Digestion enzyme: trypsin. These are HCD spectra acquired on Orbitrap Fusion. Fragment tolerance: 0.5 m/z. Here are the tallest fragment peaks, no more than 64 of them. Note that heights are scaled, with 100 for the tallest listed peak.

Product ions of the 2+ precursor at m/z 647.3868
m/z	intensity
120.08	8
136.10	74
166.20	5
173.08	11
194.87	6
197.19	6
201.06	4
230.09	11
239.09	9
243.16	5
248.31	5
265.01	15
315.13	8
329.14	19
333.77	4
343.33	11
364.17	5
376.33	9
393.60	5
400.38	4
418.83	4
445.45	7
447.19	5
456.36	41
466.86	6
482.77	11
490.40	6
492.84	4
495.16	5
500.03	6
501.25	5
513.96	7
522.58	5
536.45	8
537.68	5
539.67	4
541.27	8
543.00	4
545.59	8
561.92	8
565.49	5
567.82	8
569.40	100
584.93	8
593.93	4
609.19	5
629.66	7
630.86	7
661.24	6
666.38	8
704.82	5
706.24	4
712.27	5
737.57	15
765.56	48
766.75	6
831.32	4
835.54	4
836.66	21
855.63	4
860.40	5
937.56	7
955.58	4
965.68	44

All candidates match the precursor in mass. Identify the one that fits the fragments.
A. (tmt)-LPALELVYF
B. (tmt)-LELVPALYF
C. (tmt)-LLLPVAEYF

Which one? C, (tmt)-LLLPVAEYF.

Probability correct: 0.99
Ion assignments: 120.08 F immonium, 136.10 Y immonium, 166.20 y1, 329.14 y2, 343.33 b1, 456.36 b2, 569.40 b3, 737.57 a5, 765.56 b5, 766.75 b5 13C, 836.66 b6, 965.68 b7